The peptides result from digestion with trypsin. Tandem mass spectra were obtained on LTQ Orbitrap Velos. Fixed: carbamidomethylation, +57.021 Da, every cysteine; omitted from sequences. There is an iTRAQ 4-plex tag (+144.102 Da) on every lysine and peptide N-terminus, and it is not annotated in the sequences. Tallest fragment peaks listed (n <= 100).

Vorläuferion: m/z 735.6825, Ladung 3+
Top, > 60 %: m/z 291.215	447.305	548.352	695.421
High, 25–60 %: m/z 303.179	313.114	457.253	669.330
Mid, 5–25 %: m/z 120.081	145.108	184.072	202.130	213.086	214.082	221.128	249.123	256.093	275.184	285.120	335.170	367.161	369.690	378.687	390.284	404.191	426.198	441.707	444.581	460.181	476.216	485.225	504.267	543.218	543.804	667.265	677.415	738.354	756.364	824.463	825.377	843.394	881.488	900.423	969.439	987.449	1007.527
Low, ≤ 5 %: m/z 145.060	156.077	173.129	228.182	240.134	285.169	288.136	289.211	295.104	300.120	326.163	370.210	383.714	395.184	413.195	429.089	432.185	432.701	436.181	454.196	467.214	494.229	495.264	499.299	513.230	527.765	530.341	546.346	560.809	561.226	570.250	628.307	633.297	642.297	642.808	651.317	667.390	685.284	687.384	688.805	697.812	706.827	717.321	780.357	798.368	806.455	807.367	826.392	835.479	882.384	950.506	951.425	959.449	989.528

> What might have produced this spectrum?
GTPGPDSSGSLGS[+79.9663]GEFTGVK
P(correct): 0.99

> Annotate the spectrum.
291.215  y1
390.284  y2
447.305  y3
548.352  y4
695.421  y5
824.463  y6
881.488  y7
202.130  b1
303.179  b2
457.253  b4
669.330  b6
756.364  b7
843.394  b8
900.423  b9
987.449  b10
530.341  y4-18
677.415  y5-18
806.455  y6-18
950.506  y8-98
1007.527  y9-98
504.267  y9-98^2
560.809  y10-98^2
285.169  b2-18
651.317  b6-18
738.354  b7-18
969.439  b10-18
275.184  a2
959.449  a10
145.060  int. SG
213.086  int. PD
221.128  int. FT-28
249.123  int. FT
300.120  int. PDS
367.161  int. PGPD
454.196  int. PGPDS
120.081  Imm-F
145.108  intact tag

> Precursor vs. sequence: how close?
The theoretical value, m/z 735.6820, yields a relative error of +0.7 ppm.

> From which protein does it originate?
Epidermal growth factor receptor substrate 15-like 1 (EPS15L1, Q9UBC2), residues 365 to 384.

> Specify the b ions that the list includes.
b1, b2, b4, b6, b7, b8, b9 and b10.